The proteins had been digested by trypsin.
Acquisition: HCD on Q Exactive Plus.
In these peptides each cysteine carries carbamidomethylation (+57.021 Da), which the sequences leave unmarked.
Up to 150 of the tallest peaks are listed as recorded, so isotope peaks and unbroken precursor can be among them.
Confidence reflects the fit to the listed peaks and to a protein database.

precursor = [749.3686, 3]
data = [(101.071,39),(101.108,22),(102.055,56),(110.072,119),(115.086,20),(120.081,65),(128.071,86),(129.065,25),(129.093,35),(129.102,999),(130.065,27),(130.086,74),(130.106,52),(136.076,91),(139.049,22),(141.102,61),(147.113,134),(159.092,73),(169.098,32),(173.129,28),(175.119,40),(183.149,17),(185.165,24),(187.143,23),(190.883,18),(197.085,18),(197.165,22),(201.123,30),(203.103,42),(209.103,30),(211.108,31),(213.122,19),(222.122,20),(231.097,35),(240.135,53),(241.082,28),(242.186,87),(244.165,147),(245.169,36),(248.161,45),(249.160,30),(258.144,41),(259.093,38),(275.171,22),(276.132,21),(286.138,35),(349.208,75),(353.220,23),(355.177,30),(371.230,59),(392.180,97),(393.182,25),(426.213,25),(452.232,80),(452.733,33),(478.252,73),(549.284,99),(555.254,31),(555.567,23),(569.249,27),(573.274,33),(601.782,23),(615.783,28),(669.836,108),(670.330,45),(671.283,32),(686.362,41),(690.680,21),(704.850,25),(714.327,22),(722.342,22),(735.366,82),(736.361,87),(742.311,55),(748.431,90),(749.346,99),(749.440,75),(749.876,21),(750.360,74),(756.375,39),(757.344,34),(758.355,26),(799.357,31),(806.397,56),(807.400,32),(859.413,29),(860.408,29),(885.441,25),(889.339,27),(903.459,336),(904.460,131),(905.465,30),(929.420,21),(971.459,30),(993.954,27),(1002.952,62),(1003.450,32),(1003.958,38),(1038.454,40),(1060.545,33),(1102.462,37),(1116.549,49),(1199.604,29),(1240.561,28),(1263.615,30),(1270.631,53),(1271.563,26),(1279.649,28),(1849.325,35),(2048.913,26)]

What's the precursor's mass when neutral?
In daltons, 2245.084, from (m/z − 1.00728) × 3.

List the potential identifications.
LKEEFQHAM(+15.99)GGVPAWAETTK
Probability correct: 0.99

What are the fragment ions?
147.113 is y1, 248.161 is y2, 349.208 is y3, 478.252 is y4, 549.284 is y5, 735.366 is y6, 806.397 is y7, 903.459 is y8, 452.232 is y8^2, 1263.615 is y12, 736.361 is y14^2, 1002.952 is y18^2, 242.186 is b2, 371.230 is b3, 756.375 is b14^2, 129.102 is y1-H2O, 130.086 is y1-NH3, 885.441 is y8-H2O, 1199.604 is y12-CH4SO, 929.420 is y17-H2O^2, 993.954 is y18-H2O^2, 353.220 is b3-H2O, 1279.649 is b12-CH4SO, 355.177 is int(PAW), 426.213 is int(PAWA), 555.254 is int(PAWAE), 101.071 is immonium Q, 101.108 is immonium K, 102.055 is immonium E, 110.072 is immonium H, 120.081 is immonium F, 159.092 is immonium W, 130.106 is y1-H2O M+1, 452.733 is y8^2 M+1, 807.400 is y7 M+1, 904.460 is y8 M+1, 905.465 is y8 M+2, 1003.450 is y18^2 M+1, 1003.958 is y18^2 M+2

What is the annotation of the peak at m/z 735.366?
Peak at m/z 735.366, assigned y6: the last 6 residues (WAETTK), charge 1+.

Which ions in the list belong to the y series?
y1, y2, y3, y4, y5, y6, y7, y8, y12, y14 and y18.

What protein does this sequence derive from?
U3 small nucleolar RNA-associated protein 18 homolog (UTP18, Q9Y5J1), residues 182 to 201.